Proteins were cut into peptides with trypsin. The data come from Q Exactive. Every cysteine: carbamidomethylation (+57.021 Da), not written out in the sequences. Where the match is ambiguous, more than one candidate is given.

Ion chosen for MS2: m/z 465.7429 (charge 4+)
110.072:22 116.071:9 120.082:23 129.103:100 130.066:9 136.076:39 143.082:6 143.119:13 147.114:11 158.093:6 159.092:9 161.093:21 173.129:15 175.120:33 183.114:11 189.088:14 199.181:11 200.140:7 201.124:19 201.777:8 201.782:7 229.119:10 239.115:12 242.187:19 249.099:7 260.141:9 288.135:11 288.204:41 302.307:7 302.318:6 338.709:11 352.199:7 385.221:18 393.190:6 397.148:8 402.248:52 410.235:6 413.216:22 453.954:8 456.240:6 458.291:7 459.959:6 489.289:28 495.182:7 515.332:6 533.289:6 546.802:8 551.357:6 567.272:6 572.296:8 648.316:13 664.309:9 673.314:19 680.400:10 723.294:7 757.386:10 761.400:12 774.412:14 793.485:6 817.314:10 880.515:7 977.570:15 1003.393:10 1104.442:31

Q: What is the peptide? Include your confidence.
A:
#1 LKTWYEQHGSDLNLR [98%]

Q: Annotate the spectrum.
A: y1 +R 175.120, y2 +L 288.204, y3 +N 402.248, y4 +L 515.332, y7 +GSD 774.412, y8++ +H 456.240, b2 +LK 242.187, b11++ 673.314, y1-NH3 158.093, y3-NH3 385.221, y7-NH3 757.386, b11-H2O++ 664.309, int HGSD 397.148, Imm-H 110.072, Imm-Y 136.076, Imm-W 159.092

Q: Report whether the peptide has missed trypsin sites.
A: It contains 1, located after K2.